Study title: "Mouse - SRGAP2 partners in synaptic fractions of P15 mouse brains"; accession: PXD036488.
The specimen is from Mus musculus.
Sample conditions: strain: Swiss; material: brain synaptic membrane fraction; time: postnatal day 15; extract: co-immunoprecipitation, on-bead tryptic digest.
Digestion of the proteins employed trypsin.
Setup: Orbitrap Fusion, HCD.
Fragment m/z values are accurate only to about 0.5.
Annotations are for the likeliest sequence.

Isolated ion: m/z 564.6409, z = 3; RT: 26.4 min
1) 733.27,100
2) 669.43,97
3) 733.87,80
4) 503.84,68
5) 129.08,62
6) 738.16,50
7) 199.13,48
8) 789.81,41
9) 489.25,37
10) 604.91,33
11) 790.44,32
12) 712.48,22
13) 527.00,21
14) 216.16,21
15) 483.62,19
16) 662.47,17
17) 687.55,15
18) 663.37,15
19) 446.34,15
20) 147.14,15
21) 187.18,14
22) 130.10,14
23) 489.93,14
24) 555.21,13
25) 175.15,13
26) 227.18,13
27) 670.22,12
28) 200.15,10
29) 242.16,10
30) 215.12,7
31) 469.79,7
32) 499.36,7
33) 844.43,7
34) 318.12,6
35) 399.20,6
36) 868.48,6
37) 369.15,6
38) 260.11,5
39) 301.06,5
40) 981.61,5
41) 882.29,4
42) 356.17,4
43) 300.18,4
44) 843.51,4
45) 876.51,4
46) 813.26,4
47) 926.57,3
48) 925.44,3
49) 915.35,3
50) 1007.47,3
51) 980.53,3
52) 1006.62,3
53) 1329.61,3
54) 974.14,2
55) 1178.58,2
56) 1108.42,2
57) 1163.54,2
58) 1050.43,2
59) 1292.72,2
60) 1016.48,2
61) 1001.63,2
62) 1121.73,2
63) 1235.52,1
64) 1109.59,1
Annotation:
- y1 +R, 175.15
- y7++, 446.34
- y8 +D, 1006.62
- y8++, 503.84
- y10++ +SD, 604.91
- y11++ +E, 669.43
- y12++ +K, 733.27
- y12+++, 489.25
- y13++ +L, 789.81
- y13+++, 527.00
- b2 +IL, 227.18
- a2, 199.13
Peptide: ILKESDDRFSNVIR [very strong]
Mods: none
Mass error: +0.4 ppm
Bonds covered: 7 of 13
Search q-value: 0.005
Protein: Protein furry homolog (Fry, E9Q8I9)
Location: 1554-1567
Taxon: Mus musculus